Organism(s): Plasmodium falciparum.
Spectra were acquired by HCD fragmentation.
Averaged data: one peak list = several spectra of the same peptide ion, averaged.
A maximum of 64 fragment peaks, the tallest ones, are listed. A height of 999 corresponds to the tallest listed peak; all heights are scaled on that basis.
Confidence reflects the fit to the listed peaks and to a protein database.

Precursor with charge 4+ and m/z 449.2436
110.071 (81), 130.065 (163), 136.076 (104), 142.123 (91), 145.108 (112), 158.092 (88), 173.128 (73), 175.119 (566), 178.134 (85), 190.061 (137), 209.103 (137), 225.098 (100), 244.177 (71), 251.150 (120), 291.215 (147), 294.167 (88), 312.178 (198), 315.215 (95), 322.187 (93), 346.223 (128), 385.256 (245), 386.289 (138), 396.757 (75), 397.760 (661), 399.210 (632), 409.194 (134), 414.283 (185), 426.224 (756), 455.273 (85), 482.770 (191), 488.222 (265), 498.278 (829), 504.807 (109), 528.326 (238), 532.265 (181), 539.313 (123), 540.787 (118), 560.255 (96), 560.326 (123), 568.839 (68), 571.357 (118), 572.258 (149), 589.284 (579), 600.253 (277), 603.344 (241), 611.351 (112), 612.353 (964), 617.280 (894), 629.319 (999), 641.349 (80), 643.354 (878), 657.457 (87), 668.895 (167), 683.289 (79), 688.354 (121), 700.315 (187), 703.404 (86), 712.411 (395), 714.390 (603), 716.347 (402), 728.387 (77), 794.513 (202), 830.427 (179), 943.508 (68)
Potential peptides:
  [iTRAQ4plex]-VAVNDAHLLQYNHR (confidence 0.99)
Modified residues: an iTRAQ 4-plex tag on the N-terminus
Formula: C76[13C]3H124N25[15N]O22
Share of listed intensity explained: 39%
Residues whose order the peaks leave open: none
Annotated peaks: {"b5": 643.354, "y3": 426.224, "b6": 714.390, "y4": 589.284, "y1": 175.119, "b10(2+)": 603.344, "b4": 528.326, "y2": 312.178, "b8(2+)": 482.770, "y5-NH3": 700.315, "b3": 414.283, "y6": 830.427, "y4-NH3": 572.258, "a3": 386.289, "y3-NH3": 409.194, "b9(2+)": 539.313, "y8(2+)": 540.787, "tag ion": 145.108, "imm. Y": 136.076, "b2": 315.215, "AHL internal": 322.187, "y1-NH3": 158.092, "y2-H2O": 294.167, "imm. H": 110.071, "b1": 244.177, "y7": 943.508}